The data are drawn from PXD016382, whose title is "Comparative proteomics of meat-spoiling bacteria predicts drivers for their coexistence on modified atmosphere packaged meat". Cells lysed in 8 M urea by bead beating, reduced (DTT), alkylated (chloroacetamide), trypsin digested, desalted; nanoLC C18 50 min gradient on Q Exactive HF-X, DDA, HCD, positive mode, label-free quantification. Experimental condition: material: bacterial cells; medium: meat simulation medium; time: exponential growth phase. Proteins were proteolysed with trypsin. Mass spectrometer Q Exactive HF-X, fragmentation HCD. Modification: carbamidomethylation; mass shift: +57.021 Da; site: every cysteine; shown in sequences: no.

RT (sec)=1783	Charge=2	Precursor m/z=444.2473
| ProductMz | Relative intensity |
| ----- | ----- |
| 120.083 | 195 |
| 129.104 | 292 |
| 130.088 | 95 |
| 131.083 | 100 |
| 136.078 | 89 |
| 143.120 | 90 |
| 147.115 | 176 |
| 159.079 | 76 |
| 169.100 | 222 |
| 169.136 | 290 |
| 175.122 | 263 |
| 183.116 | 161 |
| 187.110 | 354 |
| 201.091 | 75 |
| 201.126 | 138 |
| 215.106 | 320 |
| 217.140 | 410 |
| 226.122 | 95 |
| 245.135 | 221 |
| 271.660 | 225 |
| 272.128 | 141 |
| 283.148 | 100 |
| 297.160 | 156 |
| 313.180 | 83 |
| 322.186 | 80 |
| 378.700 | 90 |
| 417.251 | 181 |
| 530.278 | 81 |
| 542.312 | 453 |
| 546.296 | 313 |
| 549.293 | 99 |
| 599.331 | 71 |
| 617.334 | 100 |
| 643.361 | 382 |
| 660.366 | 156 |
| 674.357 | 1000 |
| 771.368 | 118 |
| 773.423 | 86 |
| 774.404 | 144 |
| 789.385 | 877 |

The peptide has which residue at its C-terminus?
The residue is arginine (R).

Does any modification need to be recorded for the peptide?
No.

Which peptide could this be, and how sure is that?
1. IMTPAQAR (high, 95%)

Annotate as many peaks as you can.
| m/z | ion |
|---|---|
| 175.122 | y1+ |
| 217.140 | a2+ |
| 245.135 | b2+ |
| 271.660 | y5++ |
| 297.160 | internal PAQ |
| 313.180 | y6-H2O++ |
| 322.186 | y6++ |
| 378.700 | y7-H2O++ |
| 542.312 | y5+ |
| 643.361 | y6+ |
| 774.404 | y7+ |